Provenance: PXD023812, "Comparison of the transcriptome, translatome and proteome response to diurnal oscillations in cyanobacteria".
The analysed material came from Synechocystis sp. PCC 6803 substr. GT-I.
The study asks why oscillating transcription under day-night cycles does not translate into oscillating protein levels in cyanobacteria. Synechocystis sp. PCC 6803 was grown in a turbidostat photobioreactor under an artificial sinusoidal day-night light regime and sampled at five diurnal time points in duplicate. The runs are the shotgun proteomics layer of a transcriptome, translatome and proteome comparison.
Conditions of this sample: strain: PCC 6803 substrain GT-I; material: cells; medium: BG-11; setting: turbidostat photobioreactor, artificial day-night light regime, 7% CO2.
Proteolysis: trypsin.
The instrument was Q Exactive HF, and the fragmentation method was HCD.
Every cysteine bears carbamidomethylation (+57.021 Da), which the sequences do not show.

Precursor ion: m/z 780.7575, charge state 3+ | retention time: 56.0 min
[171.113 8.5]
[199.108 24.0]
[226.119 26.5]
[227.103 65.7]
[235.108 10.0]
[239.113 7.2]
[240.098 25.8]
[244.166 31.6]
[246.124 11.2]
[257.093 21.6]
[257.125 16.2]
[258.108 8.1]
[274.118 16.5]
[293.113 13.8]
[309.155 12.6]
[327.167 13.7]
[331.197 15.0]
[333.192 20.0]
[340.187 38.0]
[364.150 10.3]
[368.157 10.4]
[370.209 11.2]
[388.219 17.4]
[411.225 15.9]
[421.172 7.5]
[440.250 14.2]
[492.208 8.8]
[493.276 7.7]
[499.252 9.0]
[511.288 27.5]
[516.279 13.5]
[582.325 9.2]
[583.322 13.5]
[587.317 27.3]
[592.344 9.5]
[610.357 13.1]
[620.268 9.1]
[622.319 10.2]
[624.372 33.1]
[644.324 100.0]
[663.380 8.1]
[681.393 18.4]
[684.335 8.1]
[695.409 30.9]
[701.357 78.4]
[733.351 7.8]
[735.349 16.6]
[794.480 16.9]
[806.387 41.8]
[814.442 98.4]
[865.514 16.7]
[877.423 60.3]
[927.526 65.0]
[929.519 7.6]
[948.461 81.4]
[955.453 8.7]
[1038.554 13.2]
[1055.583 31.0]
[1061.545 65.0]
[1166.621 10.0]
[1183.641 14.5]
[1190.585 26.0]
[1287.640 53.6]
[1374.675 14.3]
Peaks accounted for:
m/z 814.442: y8
m/z 701.357: y7
m/z 927.526: y9
m/z 624.372: internal PQTLAI
m/z 244.166: y2
m/z 1055.583: y10
m/z 511.288: internal PQTLA
m/z 587.317: y6
m/z 681.393: b7
m/z 388.219: y4
m/z 794.480: b8
m/z 865.514: b9
m/z 257.125: internal AQG
m/z 331.197: y3
m/z 1183.641: y11
m/z 440.250: internal PQTL
m/z 327.167: internal PQT
m/z 516.279: y5
m/z 583.322: y11-H2O^2
m/z 1038.554: y10-NH3
m/z 610.357: b6
m/z 309.155: internal PQT-H2O
m/z 370.209: y4-H2O
m/z 364.150: internal AYE
m/z 1166.621: y11-NH3
m/z 592.344: b6-H2O
m/z 499.252: y5-NH3
m/z 492.208: internal AYEQ
m/z 171.113: b2
m/z 663.380: b7-H2O
m/z 684.335: y7-NH3
m/z 421.172: internal YEQ
Peptide matches:
* VAPQTLAIAYEQQLINAQGSPK (confident, 99%)
Chemical formula: C104H170N28O33
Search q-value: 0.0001
Protein match: Slr2070 protein (slr2070, P73370)
Protein's organism: Synechocystis sp.
Apparently also in the isolation window: WSPELAAACELWK [z=2] - b2 274.118, y2 333.192, y5 735.349, y6 806.387, y7 877.423, y8 948.461, y9 1061.545, y10 1190.585, y11 1287.640, y12 1374.675